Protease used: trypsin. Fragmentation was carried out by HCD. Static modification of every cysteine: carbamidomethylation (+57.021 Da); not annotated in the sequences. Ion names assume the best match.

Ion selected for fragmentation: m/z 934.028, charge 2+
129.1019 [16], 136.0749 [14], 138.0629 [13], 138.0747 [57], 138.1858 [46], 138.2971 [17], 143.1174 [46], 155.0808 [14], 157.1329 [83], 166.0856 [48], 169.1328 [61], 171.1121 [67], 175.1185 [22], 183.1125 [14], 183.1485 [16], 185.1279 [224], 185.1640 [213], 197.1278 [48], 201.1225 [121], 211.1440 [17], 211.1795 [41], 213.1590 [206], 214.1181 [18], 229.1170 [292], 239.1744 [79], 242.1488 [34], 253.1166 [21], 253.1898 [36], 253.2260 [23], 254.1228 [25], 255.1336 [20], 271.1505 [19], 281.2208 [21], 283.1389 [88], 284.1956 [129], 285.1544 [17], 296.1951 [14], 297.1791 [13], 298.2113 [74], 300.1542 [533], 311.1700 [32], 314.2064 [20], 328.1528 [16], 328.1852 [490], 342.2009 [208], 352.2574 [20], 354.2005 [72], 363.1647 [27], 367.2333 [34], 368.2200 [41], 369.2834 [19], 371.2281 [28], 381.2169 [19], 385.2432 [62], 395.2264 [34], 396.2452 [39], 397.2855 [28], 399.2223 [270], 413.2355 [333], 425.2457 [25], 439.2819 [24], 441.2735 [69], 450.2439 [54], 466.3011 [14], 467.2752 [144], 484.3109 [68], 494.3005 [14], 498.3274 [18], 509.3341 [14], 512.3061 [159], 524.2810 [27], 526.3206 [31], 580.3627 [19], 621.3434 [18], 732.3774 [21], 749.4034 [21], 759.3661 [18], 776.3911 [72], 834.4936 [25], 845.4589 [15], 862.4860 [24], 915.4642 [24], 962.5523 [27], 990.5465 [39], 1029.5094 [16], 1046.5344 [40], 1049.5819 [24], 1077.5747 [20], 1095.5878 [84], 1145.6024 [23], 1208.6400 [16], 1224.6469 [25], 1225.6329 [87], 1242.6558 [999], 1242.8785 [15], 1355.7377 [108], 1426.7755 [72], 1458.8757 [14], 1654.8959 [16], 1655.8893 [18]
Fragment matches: 166.0856 [y1], 253.1166 [y2], 776.3911 [y7], 1046.5344 [y9], 1145.6024 [y10], 1242.6558 [y11], 1355.7377 [y12], 1426.7755 [y13], 1654.8959 [y15], 213.1590 [b2], 328.1852 [b3], 441.2735 [b4], 512.3061 [b5], 363.1647 [y3-18], 759.3661 [y7-17], 915.4642 [y8-17], 1029.5094 [y9-17], 1224.6469 [y11-18], 1225.6329 [y11-17], 494.3005 [b5-18], 185.1640 [a2], 484.3109 [a5], 283.1389 [int PGQ], 298.2113 [int LAI], 300.1542 [int DLA], 311.1700 [int PVN], 342.2009 [int LDL], 413.2355 [int LDLA], 524.2810 [int PGQLQ], 621.3434 [int PVNRPG], 1655.8893 [y15 M+1]
Best candidate: VLDLAIPVNRPGQLQSF - 35%; else VLDLAIPVNRPGQIQSF - 30%; else VLDLALPVNRPGQLQSF - 30%
I/L variants: identical fragment masses.
Neutral mass: 1866.041 Da